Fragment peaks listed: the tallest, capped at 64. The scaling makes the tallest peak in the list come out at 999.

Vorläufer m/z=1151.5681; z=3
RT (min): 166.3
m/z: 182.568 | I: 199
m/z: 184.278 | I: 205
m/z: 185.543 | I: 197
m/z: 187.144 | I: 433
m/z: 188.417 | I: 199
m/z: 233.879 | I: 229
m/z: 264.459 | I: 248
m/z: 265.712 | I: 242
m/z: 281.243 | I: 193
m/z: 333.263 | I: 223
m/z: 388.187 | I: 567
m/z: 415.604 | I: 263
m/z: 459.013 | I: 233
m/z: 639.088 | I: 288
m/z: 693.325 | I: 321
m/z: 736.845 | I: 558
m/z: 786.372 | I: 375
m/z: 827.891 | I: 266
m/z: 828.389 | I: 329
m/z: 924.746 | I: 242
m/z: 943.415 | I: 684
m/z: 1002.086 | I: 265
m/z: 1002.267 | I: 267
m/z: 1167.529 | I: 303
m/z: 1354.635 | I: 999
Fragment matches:
m/z 388.187: b3
m/z 693.325: y7
m/z 736.845: b13++
m/z 786.372: b14++
m/z 827.891: b15-H2O++
m/z 828.389: b15-NH3++
m/z 943.415: y9
m/z 1354.635: y13
Possible identities:
  (pyro)-QYIAANHKLDGYDVTLLTVPNTVSYSMGVDGK, probability 0.60

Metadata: Origin (species): Chlorobaculum tepidum TLS. Sample conditions: material: whole cell lysate; time: 40 hours post incubation. Digested with trypsin. For these spectra the fragmentation method was HCD.